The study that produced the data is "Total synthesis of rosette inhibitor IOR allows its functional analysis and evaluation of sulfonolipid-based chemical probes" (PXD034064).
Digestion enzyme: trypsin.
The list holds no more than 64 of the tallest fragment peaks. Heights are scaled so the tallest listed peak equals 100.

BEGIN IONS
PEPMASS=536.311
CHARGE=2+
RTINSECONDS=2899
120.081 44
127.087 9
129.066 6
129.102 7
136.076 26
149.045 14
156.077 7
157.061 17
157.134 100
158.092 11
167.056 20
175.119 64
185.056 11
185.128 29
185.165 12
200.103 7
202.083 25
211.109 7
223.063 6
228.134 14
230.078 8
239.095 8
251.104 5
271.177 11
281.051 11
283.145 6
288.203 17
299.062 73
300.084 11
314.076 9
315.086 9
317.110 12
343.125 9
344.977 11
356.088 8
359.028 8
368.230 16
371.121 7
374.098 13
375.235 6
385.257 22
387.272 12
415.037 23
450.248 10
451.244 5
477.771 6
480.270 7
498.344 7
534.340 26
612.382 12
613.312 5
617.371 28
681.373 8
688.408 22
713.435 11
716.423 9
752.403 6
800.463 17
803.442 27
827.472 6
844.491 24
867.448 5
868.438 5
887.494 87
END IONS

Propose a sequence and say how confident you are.
- AISSTNLPLR	99%

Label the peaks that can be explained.
157.13 a2, 158.09 y1-17, 175.12 y1, 185.13 b2, 271.18 y2-17, 288.20 y2, 368.23 y3-17, 385.26 y3, 498.34 y4, 612.38 y5, 713.44 y6, 800.46 y7, 887.49 y8
Probably mixed in: SNDAM[Oxidation]FVIR, 2+, precursor 534.76. Ions: 202.08 b2, 317.11 b3, 387.27 y3, 534.34 y4, 681.37 y5